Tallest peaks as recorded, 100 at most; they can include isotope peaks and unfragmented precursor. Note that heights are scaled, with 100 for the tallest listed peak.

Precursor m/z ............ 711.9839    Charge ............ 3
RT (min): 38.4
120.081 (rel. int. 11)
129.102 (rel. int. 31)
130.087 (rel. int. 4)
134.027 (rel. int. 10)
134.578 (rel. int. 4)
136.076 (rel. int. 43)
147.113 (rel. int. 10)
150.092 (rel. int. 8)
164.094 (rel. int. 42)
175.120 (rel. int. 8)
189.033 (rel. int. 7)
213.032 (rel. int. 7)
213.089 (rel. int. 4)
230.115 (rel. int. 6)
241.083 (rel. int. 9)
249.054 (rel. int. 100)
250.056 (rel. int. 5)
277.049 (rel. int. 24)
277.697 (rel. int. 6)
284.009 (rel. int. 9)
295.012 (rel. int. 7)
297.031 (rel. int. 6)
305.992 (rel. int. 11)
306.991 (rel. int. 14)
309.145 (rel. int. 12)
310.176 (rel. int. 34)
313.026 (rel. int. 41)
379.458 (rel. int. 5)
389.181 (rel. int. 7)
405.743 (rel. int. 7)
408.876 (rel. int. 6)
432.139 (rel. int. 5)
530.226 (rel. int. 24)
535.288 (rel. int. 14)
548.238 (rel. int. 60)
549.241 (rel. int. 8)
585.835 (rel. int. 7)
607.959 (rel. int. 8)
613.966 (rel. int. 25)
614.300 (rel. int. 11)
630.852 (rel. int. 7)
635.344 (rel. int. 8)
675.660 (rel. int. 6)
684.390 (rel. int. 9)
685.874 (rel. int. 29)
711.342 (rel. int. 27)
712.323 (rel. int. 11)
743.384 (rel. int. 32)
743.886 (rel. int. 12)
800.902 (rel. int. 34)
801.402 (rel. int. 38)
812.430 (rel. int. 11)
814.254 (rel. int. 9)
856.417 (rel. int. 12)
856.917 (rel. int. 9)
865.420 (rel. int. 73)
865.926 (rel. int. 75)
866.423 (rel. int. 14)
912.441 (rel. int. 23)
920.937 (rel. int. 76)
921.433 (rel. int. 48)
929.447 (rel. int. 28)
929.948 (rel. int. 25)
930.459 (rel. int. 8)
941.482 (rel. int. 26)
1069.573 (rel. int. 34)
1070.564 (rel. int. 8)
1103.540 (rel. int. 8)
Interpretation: DC[Carbamidomethyl]Q[Deamidated]EDDTTVKEQNFLYK (0.70); alternatively DC[Carbamidomethyl]QEDDTTVKEQNFLYK with an M+1 precursor (0.25)
A deamidated peptide is hard to tell from a heavier isotope of the unmodified one.
Observed mass: 2132.930 Da
What each peak is, assuming the first: imm. F at 120.081, y1-H2O at 129.102, y1-NH3 at 130.087, imm. Y at 136.076, y1 at 147.113, y2 at 310.176, y8^2 at 535.288, y10^2 at 635.344, y11^2 at 685.874, y12^2 at 743.384, y12^2+i at 743.886, y13^2 at 800.902, y13^2+i at 801.402, y6 at 812.430, y14-H2O^2 at 856.417, y14-H2O^2+i at 856.917, y14^2 at 865.420, y14^2+i at 865.926, y14^2+2i at 866.423, y15-H2O^2 at 920.937, y15-H2O^2+i at 921.433, y7 at 941.482, y8 at 1069.573

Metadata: The sample material stems from Homo sapiens. Peptides were produced with trypsin as the protease. Fragmentation technique: HCD.